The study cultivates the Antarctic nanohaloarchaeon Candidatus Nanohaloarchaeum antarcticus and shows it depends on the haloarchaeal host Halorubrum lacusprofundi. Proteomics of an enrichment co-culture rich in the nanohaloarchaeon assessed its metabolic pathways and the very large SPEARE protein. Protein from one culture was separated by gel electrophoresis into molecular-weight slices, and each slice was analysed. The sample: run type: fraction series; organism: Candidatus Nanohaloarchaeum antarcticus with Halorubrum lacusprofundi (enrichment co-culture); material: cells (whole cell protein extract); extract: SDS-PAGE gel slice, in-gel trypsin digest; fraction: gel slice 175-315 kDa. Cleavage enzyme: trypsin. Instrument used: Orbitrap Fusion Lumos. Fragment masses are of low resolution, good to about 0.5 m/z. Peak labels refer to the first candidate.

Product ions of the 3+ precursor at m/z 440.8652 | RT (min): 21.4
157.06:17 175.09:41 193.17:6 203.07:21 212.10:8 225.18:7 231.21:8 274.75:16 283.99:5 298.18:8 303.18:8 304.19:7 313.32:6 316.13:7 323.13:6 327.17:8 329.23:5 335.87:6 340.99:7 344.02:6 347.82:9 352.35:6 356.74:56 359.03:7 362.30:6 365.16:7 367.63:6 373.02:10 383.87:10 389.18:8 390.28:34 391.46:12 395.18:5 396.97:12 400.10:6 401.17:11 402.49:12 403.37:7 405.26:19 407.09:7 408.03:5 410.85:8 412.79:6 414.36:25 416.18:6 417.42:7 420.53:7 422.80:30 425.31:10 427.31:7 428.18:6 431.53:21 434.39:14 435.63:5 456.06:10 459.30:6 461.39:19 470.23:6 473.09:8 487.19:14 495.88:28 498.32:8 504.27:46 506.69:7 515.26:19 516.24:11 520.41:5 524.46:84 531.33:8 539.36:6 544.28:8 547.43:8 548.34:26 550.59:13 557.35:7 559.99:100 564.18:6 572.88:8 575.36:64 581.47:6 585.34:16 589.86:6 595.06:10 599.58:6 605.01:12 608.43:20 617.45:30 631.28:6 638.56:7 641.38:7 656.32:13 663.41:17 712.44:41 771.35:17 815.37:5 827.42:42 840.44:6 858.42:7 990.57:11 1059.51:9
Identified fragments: 175.09 = y_1, 504.27 = y_4, 575.36 = y_5, 712.44 = y_6, 356.74 = y_6(2+), 827.42 = y_7, 414.36 = y_7(2+), 990.57 = y_8, 495.88 = y_8(2+), 524.46 = y_9(2+), 559.99 = y_10(2+), 617.45 = y_11(2+), 203.07 = b_2, 557.35 = y_5-18, 347.82 = y_6-18(2+), 515.26 = y_9-18(2+), 608.43 = y_11-18(2+)
Possible sequences:
1. SDAGYDHATVER, confident, 99%
Modifications: none
Chemical formula: C54H81N17O22
Monoisotopic mass: 1319.5742 Da
Precursor mass error: -0.3 ppm
Intensity explained: 45%
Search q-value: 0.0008
Observed mass: 1319.574 Da
Order not fixed by the main ion series: T9-E11